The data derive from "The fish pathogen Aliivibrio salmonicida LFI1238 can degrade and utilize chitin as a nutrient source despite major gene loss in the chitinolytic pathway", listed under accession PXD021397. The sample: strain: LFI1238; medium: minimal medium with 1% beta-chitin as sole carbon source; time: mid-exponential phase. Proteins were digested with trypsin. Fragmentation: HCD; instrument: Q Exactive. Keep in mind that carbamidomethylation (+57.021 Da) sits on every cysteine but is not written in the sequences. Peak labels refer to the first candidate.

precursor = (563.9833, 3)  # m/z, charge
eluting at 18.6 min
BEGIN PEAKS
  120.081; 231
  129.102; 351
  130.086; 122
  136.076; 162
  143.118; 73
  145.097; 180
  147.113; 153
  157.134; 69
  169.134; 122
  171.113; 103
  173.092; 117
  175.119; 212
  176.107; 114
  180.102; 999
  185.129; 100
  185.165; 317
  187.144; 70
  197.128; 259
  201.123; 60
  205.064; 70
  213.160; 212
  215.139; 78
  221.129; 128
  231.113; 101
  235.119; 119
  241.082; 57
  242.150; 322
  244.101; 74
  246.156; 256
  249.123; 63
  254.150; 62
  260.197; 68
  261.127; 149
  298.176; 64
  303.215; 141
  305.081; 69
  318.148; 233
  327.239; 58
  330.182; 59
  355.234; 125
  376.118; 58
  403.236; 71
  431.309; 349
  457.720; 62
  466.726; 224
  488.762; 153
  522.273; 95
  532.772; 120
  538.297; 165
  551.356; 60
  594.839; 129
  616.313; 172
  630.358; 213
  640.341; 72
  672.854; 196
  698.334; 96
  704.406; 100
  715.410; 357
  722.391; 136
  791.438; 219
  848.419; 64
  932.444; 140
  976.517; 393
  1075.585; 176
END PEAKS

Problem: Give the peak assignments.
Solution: {"147.113": "y1 +K", "303.215": "y2 +R", "431.309": "y3 +K", "704.406": "y6 +SAD", "791.438": "y7 +S", "976.517": "y9 +GQ", "488.762": "y9 2+", "1075.585": "y10 +V", "538.297": "y10 2+", "594.839": "y11 2+ +L", "630.358": "y12 2+ +A", "715.410": "y14 2+ +GL", "261.127": "b2 +LM[+15.9949]", "318.148": "b3 +G", "129.102": "y1-H2O", "130.086": "y1-NH3", "197.128": "b2-CH4SO", "254.150": "b3-CH4SO", "551.356": "b6-CH4SO", "242.150": "internal GLA", "355.234": "internal GLAL"}

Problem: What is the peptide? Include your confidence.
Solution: LM[+15.9949]GLALVGQSSADKRK
ID confidence: 99%

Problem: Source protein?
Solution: Metallopeptidase (VSAL_I2990, B6EGV8), residues 159 to 174.

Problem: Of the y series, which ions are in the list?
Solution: y1, y2, y3, y6, y7, y9, y10, y11, y12 and y14.

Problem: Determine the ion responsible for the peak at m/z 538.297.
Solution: The ion observed at m/z 538.297 is y10 2+. It represents the last 10 residues (VGQSSADKRK), charge 2+.